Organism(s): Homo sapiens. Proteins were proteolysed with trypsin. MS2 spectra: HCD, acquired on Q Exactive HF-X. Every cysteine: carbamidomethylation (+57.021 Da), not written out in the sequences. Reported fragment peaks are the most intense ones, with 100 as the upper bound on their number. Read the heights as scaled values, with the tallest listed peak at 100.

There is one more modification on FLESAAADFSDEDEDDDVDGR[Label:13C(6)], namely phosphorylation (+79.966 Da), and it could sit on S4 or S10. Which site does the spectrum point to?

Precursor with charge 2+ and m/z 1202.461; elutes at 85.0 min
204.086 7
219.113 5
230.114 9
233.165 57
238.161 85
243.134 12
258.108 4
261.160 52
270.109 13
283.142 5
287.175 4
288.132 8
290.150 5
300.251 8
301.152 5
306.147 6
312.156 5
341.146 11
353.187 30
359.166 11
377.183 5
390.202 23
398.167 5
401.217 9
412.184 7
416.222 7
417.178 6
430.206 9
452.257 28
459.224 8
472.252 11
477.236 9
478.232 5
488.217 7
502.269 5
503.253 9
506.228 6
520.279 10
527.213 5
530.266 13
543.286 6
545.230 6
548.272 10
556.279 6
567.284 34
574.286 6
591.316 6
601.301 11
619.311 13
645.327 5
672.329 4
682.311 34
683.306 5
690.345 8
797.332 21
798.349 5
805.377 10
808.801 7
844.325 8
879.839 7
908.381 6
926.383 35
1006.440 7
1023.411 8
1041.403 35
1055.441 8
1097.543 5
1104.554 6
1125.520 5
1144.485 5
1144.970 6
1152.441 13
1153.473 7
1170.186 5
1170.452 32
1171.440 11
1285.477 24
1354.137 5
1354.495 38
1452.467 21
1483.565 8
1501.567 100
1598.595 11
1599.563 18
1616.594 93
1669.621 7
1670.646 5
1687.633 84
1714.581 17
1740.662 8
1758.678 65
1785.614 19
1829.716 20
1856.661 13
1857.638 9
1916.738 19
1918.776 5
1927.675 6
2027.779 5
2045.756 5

Modification site S10, peptide FLESAAADFS[Phospho]DEDEDDDVDGR[Label:13C(6)]. The ions y12 at 1452.467, y13 at 1599.563 and y15 at 1785.614 fit S10 and not S4.

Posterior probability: 99%
Peaks accounted for: 238.161 [y2] | 353.187 [y3] | 452.257 [y4] | 567.284 [y5] | 682.311 [y6] | 797.332 [y7] | 926.383 [y8] | 1041.403 [y9] | 1170.452 [y10] | 1285.477 [y11] | 1452.467 [y12] | 1599.563 [y13] | 1714.581 [y14] | 1785.614 [y15] | 1856.661 [y16] | 1927.675 [y17] | 261.160 [b2] | 390.202 [b3] | 477.236 [b4] | 548.272 [b5] | 619.311 [b6] | 690.345 [b7] | 805.377 [b8] | 908.381 [y8-H2O] | 1023.411 [y9-H2O] | 1152.441 [y10-H2O] | 1354.495 [y12-H3PO4] | 1501.567 [y13-H3PO4] | 1616.594 [y14-H3PO4] | 808.801 [y14-H3PO4²⁺] | 1687.633 [y15-H3PO4] | 844.325 [y15-H3PO4²⁺] | 1758.678 [y16-H3PO4] | 879.839 [y16-H3PO4²⁺] | 1829.716 [y17-H3PO4] | 1916.738 [y18-H3PO4] | 2045.756 [y19-H3PO4] | 459.224 [b4-H2O] | 530.266 [b5-H2O] | 601.301 [b6-H2O] | 672.329 [b7-H2O] | 233.165 [a2] | 520.279 [a5] | 591.316 [a6] | 1153.473 [precursor-H3PO4²⁺] | 230.114 [int SAA] | 243.134 [int LE] | 258.108 [int AAD] | 301.152 [int SAAA]